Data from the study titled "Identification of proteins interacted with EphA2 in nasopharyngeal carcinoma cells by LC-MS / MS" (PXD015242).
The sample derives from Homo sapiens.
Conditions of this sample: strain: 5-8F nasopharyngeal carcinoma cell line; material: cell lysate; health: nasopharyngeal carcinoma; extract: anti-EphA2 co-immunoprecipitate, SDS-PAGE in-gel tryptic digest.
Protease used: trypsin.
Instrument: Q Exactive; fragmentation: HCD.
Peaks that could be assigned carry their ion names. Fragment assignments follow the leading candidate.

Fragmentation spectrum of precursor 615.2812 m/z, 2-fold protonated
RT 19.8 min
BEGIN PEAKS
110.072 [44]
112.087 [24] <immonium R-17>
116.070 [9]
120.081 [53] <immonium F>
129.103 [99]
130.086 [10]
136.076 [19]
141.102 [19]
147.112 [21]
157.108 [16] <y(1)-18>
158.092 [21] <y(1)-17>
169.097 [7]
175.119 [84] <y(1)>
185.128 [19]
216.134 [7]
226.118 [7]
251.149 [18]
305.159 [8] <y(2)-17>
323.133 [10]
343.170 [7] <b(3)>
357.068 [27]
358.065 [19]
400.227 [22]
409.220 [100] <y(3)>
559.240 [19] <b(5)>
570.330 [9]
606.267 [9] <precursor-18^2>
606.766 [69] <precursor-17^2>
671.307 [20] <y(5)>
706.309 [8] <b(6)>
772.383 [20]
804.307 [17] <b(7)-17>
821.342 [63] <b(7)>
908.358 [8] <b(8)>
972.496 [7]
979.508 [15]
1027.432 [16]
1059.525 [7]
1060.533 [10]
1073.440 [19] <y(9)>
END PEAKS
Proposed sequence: RGESEFDSFR [0.99]
Modifications: none; Mass error: +0.5 ppm; Intensity explained: 55%; Bonds covered: 7 of 9; Protein's organism: Homo sapiens; Measured neutral mass: 1228.548 Da; Order taken from the database: G2-E3, S4-E5